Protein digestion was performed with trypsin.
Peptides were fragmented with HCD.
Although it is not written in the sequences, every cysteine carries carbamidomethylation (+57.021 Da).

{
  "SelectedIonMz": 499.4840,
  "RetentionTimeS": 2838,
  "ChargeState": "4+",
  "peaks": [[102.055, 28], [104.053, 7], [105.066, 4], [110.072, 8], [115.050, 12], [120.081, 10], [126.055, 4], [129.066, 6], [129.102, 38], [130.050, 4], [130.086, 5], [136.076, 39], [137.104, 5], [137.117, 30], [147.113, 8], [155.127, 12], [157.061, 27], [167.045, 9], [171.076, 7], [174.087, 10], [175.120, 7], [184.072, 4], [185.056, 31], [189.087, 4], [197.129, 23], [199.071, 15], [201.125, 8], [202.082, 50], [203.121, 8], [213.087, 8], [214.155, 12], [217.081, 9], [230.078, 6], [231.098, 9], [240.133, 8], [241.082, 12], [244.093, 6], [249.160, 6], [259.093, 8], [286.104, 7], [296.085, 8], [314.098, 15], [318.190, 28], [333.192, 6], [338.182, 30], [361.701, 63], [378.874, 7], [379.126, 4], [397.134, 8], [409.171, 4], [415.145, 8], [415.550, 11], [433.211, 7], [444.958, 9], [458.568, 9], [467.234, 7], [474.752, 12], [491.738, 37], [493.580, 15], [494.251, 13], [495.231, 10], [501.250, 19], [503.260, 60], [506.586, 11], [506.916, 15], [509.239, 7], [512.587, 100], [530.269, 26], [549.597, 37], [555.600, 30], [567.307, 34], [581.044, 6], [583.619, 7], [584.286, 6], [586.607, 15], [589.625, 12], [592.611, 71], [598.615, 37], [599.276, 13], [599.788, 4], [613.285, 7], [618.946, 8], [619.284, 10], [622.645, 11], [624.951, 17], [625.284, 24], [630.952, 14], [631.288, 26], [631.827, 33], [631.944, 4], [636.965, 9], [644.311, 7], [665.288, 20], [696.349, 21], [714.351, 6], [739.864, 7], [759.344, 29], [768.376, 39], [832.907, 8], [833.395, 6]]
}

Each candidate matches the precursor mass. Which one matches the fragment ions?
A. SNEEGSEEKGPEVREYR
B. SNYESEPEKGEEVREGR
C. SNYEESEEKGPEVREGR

It is A, SNEEGSEEKGPEVREYR.

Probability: 0.99
Ion assignments:
175.120 → y1
338.182 → y2
361.701 → y5(2+)
474.752 → y7(2+)
503.260 → y8(2+)
567.307 → y9(2+)
631.827 → y10(2+)
696.349 → y11(2+)
739.864 → y12(2+)
493.580 → y12(3+)
768.376 → y13(2+)
512.587 → y13(3+)
555.600 → y14(3+)
598.615 → y15(3+)
202.082 → b2
494.251 → y8-H2O(2+)
184.072 → b2-H2O
185.056 → b2-NH3
314.098 → b3-NH3
174.087 → a2
495.231 → p-NH3(4+)
189.087 → internal SE-CO
199.071 → internal SE-H2O
217.081 → internal SE
231.098 → internal EE-CO
241.082 → internal EE-H2O
244.093 → internal NE
259.093 → internal EE
102.055 → imm(E)
136.076 → imm(Y)